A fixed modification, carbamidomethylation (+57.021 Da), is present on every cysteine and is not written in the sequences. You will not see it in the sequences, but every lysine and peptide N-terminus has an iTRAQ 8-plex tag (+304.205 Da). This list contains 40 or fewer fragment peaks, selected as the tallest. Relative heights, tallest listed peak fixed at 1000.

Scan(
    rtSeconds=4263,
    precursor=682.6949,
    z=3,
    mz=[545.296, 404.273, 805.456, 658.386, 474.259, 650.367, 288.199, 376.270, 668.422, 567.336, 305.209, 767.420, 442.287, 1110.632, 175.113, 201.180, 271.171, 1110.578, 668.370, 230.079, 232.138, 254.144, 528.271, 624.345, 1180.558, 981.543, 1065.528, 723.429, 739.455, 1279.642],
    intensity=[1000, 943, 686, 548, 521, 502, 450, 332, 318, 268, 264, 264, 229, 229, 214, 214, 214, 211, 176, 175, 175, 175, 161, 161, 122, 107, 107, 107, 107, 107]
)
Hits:
- VYTVVDEMFLAGEIR [99%]
Formula: C86[13C]7H148N21[15N]O27S
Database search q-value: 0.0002
Protein: AP-2 complex subunit sigma (Ap2s1, P62744)
Residues: 110-124
Observed mass: 2045.063 Da
Stretches of unproven order: G12-E13
Peak annotations:
| m/z | ion |
|---|---|
| 175.113 | y1 |
| 271.171 | y2-NH3 |
| 288.199 | y2 |
| 305.209 | tag ion |
| 404.273 | b1 |
| 474.259 | y4 |
| 528.271 | y5-NH3 |
| 545.296 | y5 |
| 567.336 | b2 |
| 650.367 | b3-H2O |
| 658.386 | y6 |
| 668.370 | b3 |
| 805.456 | y7 |
| 981.543 | b6 |
| 1065.528 | y9 |
| 1110.578 | b7 |
| 1180.558 | y10 |
| 1279.642 | y11 |

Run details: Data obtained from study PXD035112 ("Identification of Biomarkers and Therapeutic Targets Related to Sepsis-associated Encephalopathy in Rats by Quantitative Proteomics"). organism=Rattus norvegicus. The sample: strain: Sprague-Dawley; material: whole brain tissue; time: 24 h after surgery; mixed groups: cecal ligation and puncture sepsis and sham surgery. Digestion protease: trypsin. Which instrument? TripleTOF 5600.